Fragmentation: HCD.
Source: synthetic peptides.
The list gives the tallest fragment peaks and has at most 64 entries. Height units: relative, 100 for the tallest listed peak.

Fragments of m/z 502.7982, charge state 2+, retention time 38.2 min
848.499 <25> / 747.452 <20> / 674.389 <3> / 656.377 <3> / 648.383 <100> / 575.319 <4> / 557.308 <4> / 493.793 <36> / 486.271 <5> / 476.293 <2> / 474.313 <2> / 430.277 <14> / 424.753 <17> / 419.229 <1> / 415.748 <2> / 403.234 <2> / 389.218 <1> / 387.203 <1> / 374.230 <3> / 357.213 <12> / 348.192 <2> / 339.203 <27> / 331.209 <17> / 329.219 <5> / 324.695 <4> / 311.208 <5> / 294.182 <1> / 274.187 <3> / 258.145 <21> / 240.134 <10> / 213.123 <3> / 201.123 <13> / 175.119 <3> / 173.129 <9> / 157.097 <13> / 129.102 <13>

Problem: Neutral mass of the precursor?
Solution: 1003.582 Da, the result of (m/z minus 1.00728) times 2.

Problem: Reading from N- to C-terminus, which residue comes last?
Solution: R = arginine.

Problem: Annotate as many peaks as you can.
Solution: 175.119 y1, 274.187 y2, 331.209 y3, 430.277 y4, 648.383 y6, 324.695 y6²⁺, 747.452 y7, 374.230 y7²⁺, 848.499 y8, 424.753 y8²⁺, 157.097 b2, 258.145 b3, 357.213 b4, 575.319 b6, 674.389 b7, 415.748 y8-H2O²⁺, 240.134 b3-H2O, 339.203 b4-H2O, 486.271 b5-H2O, 557.308 b6-H2O, 656.377 b7-H2O, 129.102 a2, 329.219 a4, 493.793 p-H2O²⁺, 173.129 internal VT-CO, 201.123 internal VT, 348.192 internal TVF, 419.229 internal TVFA

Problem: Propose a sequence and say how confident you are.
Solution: GVTVFAVGVR
Chance of being right: 0.99

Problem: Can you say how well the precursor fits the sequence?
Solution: The theoretical value, m/z 502.7980, yields a relative error of +0.4 ppm.